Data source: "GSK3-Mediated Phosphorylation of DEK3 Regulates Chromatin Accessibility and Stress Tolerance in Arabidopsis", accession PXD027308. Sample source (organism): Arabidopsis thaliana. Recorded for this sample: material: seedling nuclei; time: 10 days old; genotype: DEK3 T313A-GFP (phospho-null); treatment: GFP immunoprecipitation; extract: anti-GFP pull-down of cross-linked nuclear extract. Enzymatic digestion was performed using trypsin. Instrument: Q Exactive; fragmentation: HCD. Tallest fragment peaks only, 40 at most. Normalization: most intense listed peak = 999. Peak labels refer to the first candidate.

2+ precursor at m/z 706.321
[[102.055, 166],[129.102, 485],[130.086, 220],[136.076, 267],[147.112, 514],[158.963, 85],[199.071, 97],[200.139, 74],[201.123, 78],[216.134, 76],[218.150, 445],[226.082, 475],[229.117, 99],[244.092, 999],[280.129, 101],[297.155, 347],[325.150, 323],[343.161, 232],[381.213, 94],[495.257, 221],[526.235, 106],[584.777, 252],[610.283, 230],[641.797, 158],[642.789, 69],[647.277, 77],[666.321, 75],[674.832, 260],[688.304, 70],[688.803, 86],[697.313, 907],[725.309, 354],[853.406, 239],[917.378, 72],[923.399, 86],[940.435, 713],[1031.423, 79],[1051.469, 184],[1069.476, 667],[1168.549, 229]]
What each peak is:
- a1, 102.06
- y1-H2O, 129.10
- y1-NH3, 130.09
- imm Y, 136.08
- y1, 147.11
- y2-H2O, 200.14
- y2-NH3, 201.12
- internal SK, 216.13
- y2, 218.15
- b2-H2O, 226.08
- internal VE, 229.12
- b2, 244.09
- b3-H2O, 325.15
- b3, 343.16
- y3, 381.21
- y4, 495.26
- y9-H2O 2+, 526.24
- y10 2+, 584.78
- y5, 610.28
- y11 2+, 641.80
- parent-H2O 2+, 697.31
- y6, 725.31
- y7, 853.41
- b8, 917.38
- y8, 940.44
- b9, 1031.42
- y9-H2O, 1051.47
- y9, 1069.48
- y10, 1168.55
What it could be:
  ENVESKDN(+0.98)NYAK 98%
Modified residues: deamidation on N8 | Chemical formula: C58H90N16O25 | Theoretical neutral mass: 1410.6263 Da | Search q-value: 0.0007 | Precursor neutral mass: 1410.627 Da | Order taken from the database: none